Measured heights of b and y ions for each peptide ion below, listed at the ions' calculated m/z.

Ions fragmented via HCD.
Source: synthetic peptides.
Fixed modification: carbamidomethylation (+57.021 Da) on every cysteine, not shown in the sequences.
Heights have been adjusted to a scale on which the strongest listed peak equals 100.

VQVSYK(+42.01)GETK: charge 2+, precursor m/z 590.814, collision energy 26
147.113   3% [y1]
228.134   69% [b2]
248.160   3% [y2]
327.203   11% [b3]
434.225   8% [y4]
477.251   3% [y8++]
541.280   7% [y9++]
604.330   7% [y5]
767.393   10% [y6]
854.425   56% [y7]
953.494   100% [y8]
1081.552   4% [y9]

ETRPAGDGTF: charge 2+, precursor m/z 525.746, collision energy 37
166.086   100% [y1]
267.134   14% [y2]
387.199   22% [b3]
392.683   2% [b8++]
443.207   3% [b9++]
484.251   2% [b4]
555.289   6% [b5]
612.310   11% [b6]
664.294   2% [y7]
727.337   50% [b7]
784.358   49% [b8]
820.395   5% [y8]
885.406   22% [b9]
921.442   1% [y9]

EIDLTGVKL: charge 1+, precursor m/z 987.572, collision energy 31
243.134   10% [b2]
260.197   100% [y2]
358.161   65% [b3]
359.265   12% [y3]
416.287   52% [y4]
471.245   24% [b4]
517.334   46% [y5]
572.293   16% [b5]
629.314   53% [b6]
630.419   45% [y6]
728.383   34% [b7]
745.445   21% [y7]
856.477   8% [b8]
858.529   6% [y8]

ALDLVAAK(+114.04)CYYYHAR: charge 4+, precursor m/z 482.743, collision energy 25
175.119   5% [y1]
185.128   18% [b2]
192.111   1% [y3++]
246.156   4% [y2]
300.155   12% [b3]
355.174   2% [y5++]
383.215   10% [y3]
413.239   4% [b4]
425.529   3% [y8+++]
436.706   2% [y6++]
449.208   5% [y9+++]
472.887   10% [y10+++]
505.910   22% [y11+++]
516.721   6% [y7++]
543.605   5% [y12+++]
546.278   10% [y4]
581.947   11% [y13+++]
619.642   3% [y14+++]
637.790   25% [y8++]
673.309   36% [y9++]
708.828   100% [y10++]
709.342   78% [y5]
758.362   53% [y11++]
814.904   5% [y12++]
872.405   8% [y6]
1032.436   11% [y7]